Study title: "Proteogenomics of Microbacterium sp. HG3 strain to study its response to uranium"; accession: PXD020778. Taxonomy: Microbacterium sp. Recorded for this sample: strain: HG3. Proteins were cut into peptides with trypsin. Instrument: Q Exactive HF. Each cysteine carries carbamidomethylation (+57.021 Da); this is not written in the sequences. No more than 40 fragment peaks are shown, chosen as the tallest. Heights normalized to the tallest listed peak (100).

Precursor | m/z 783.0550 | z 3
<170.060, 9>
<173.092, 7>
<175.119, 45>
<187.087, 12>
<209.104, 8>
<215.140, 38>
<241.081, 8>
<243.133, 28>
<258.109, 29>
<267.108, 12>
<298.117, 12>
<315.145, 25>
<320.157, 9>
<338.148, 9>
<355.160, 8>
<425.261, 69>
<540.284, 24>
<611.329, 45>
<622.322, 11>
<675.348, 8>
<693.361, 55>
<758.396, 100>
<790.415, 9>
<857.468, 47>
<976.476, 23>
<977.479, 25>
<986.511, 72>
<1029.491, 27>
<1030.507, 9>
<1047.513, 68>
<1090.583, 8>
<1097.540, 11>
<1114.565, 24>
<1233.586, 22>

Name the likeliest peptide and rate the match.
ELIEHAPEGAWQEVFADHLR
Match confidence: secure, 99%

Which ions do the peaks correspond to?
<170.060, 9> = none
<173.092, 7> = none
<175.119, 45> = y(1)
<187.087, 12> = none
<209.104, 8> = int HA
<215.140, 38> = a(2)
<241.081, 8> = none
<243.133, 28> = b(2)
<258.109, 29> = int QE
<267.108, 12> = int EH
<298.117, 12> = none
<315.145, 25> = int WQ
<320.157, 9> = none
<338.148, 9> = int EHA
<355.160, 8> = int APEG
<425.261, 69> = y(3)
<540.284, 24> = y(4)
<611.329, 45> = y(5)
<622.322, 11> = b(5)
<675.348, 8> = b(6)-H2O
<693.361, 55> = b(6)
<758.396, 100> = y(6)
<790.415, 9> = b(7)
<857.468, 47> = y(7)
<976.476, 23> = b(9)
<977.479, 25> = b(9) 13C
<986.511, 72> = y(8)
<1029.491, 27> = b(10)-H2O
<1030.507, 9> = none
<1047.513, 68> = b(10)
<1090.583, 8> = none
<1097.540, 11> = y(9)-NH3
<1114.565, 24> = y(9)
<1233.586, 22> = b(11)

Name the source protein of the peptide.
Flagellar export chaperone FlgN (flgN, A0AAJ5VCZ5, Microbacterium maritypicum), residues 81 to 100; it is shared, with other genes numbering 1.